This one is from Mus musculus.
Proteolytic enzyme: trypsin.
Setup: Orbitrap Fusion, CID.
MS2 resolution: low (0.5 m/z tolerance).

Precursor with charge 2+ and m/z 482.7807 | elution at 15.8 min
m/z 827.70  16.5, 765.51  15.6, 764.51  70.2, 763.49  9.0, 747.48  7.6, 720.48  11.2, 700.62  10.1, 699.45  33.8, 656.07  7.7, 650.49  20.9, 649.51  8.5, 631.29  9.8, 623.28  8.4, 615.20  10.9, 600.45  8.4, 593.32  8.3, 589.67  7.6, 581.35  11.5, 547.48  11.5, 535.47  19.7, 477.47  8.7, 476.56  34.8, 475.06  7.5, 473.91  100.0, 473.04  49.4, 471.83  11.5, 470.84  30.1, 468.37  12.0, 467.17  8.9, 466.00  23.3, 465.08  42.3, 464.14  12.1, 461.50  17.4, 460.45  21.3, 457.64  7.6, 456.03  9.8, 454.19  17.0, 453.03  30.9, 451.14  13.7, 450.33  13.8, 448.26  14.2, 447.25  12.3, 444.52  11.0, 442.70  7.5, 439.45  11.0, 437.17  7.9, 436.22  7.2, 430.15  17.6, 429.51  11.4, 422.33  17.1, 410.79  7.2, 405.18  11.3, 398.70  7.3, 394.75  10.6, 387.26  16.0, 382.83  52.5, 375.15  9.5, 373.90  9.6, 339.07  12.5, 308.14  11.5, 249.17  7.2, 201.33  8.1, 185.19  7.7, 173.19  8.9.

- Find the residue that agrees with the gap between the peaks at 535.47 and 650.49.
  Gap 115.02: aspartate (D), residue mass 115.03.

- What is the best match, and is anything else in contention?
  1) SLNDITK(+8.01)R(+10.01) (confidence 99%)

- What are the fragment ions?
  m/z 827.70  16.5 n/a, 765.51  15.6 y6 iso1, 764.51  70.2 y6, 763.49  9.0 b7-NH3, 747.48  7.6 y6-NH3, 720.48  11.2 n/a, 700.62  10.1 n/a, 699.45  33.8 n/a, 656.07  7.7 n/a, 650.49  20.9 y5, 649.51  8.5 n/a, 631.29  9.8 n/a, 623.28  8.4 n/a, 615.20  10.9 n/a, 600.45  8.4 n/a, 593.32  8.3 n/a, 589.67  7.6 n/a, 581.35  11.5 n/a, 547.48  11.5 n/a, 535.47  19.7 y4, 477.47  8.7 n/a, 476.56  34.8 n/a, 475.06  7.5 n/a, 473.91  100.0 p-H2O++, 473.04  49.4 n/a, 471.83  11.5 n/a, 470.84  30.1 n/a, 468.37  12.0 n/a, 467.17  8.9 n/a, 466.00  23.3 n/a, 465.08  42.3 n/a, 464.14  12.1 n/a, 461.50  17.4 n/a, 460.45  21.3 n/a, 457.64  7.6 n/a, 456.03  9.8 n/a, 454.19  17.0 n/a, 453.03  30.9 n/a, 451.14  13.7 n/a, 450.33  13.8 n/a, 448.26  14.2 n/a, 447.25  12.3 n/a, 444.52  11.0 n/a, 442.70  7.5 n/a, 439.45  11.0 y7++, 437.17  7.9 n/a, 436.22  7.2 n/a, 430.15  17.6 n/a, 429.51  11.4 n/a, 422.33  17.1 y3, 410.79  7.2 n/a, 405.18  11.3 n/a, 398.70  7.3 n/a, 394.75  10.6 n/a, 387.26  16.0 n/a, 382.83  52.5 y6++, 375.15  9.5 n/a, 373.90  9.6 n/a, 339.07  12.5 n/a, 308.14  11.5 n/a, 249.17  7.2 n/a, 201.33  8.1 b2, 185.19  7.7 y1, 173.19  8.9 a2.

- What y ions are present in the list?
  y1, y3, y4, y5, y6 and y7.